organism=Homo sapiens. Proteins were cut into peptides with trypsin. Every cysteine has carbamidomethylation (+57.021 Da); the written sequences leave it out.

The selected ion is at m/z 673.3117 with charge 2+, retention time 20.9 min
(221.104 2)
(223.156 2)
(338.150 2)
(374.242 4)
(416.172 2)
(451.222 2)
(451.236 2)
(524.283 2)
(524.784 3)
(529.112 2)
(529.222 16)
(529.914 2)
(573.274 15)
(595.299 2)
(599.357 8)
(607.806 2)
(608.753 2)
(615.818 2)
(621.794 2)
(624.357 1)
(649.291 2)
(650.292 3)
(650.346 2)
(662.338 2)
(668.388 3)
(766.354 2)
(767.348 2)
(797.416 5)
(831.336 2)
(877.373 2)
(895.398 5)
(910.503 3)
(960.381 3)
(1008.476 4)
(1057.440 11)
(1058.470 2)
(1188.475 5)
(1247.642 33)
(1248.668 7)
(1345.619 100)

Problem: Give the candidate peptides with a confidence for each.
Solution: AEHLES(ph)PQLGGK
Probability: 0.99

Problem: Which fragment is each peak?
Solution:
* 1345.619 = prec
* 573.274 = y10²⁺
* 599.357 = y6
* 797.416 = y8-H3PO4
* 895.398 = y8
* 374.242 = y4
* 1008.476 = y9
* 910.503 = y9-H3PO4
* 766.354 = y7
* 338.150 = b3
* 649.291 = b6-H3PO4
* 451.236 = b4
* 524.283 = y10-H3PO4²⁺

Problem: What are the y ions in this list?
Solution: y4, y6, y7, y8, y9 and y10.

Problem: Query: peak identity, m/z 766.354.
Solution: The peak at m/z 766.354 belongs to y7, i.e. the last 7 residues (SPQLGGK), charge 1+.